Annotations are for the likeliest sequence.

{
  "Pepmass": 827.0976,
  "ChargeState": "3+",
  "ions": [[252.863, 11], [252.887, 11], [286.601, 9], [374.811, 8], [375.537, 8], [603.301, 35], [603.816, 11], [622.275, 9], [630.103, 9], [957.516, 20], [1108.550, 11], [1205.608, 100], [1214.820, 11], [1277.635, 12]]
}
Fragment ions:
* 1205.608 = y10
* 603.301 = y10++
* 957.516 = b8
* 1108.550 = y9
Possible peptides:
#1 LTC(cam)IDLLQFVAPSEEFIENIK: 0.60

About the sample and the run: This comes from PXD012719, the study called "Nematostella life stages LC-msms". Species: Nematostella vectensis. Peptides were produced with trypsin as the protease. The peptides were measured on Q Exactive. Peaks come from MaxQuant's processed lists, in which most multiply charged fragments are given as 1+.